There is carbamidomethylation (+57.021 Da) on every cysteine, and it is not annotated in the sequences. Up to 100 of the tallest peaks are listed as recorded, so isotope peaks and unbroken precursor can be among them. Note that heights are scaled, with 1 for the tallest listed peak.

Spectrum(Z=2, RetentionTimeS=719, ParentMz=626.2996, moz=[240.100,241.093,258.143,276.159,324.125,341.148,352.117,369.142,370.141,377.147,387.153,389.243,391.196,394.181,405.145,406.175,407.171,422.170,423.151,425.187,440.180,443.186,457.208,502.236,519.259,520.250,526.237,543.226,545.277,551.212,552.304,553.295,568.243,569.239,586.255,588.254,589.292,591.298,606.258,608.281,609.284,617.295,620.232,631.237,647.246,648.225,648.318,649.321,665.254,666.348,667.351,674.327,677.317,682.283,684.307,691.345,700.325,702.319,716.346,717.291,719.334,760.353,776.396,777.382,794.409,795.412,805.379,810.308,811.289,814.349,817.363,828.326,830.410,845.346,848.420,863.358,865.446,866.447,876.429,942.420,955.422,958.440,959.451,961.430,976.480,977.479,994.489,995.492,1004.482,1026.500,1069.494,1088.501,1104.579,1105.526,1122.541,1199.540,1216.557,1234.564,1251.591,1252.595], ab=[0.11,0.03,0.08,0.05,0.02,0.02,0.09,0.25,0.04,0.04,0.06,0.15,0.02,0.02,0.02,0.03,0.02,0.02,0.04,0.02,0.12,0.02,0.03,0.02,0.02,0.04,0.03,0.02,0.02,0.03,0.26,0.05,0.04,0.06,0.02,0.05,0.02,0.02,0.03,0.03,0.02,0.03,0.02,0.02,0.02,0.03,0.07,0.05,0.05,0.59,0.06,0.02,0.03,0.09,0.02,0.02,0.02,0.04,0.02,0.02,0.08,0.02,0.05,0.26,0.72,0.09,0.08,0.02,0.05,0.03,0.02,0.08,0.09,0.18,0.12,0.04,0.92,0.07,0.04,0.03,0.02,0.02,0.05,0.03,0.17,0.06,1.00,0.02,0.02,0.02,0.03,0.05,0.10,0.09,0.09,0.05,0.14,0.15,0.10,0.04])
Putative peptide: EQEAQNYLEK
P(correct): 0.99
Alternatives: n/a
Modified residues: none; Chemical formula: C53H82N14O21; Calculated monoisotopic mass: 1250.5779 Da; Backbone bonds with an ion: 8 of 9; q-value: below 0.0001; Order not fixed by the main ion series: E9-K10
Fragment assignments: 994.489 = y8+ | 865.446 = y7+ | 794.409 = y6+ | 666.348 = y5+ | 552.304 = y4+ | 777.382 = y6-NH3+ | 369.142 = b3-H2O+ | 845.346 = b7-H2O+ | 976.480 = y8-H2O+ | 389.243 = y3+ | 440.180 = b4-H2O+ | 848.420 = y7-NH3+ | 240.100 = b2-H2O+ | 1251.591 = prec+ | 1105.526 = y9-NH3+ | 682.283 = b6-H2O+ | 1122.541 = y9+ | 795.412 = y6+ 13C | 258.143 = y2-H2O+ | 866.447 = y7+ 13C | 667.351 = y5+ 13C | 977.479 = y8-H2O+ 13C | 387.153 = b3+ | 776.396 = y6-H2O+ | 276.159 = y2+ | 1252.595 = prec+ 13C | 863.358 = b7+ | 568.243 = b5-H2O+ | 617.295 = prec-H2O++ | 406.175 = internal QNY | 457.208 = internal QEAQ | 958.440 = b8-H2O+ | 586.255 = b5+ | 995.492 = y8+ 13C | 519.259 = internal QNYL

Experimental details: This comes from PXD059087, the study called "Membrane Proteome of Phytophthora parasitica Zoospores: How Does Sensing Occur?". This sample is of Phytophthora nicotianae origin. Sample conditions: material: zoospore flagella membrane fraction; time: zoospore stage; medium: V8 liquid medium, then 2% water agar for 7 days, zoospores released in water; extract: membrane-enriched (Mem-PER), SDS-PAGE gel band in-gel tryptic digest. The proteins had been digested by trypsin. Note that the instrument was timsTOF Pro.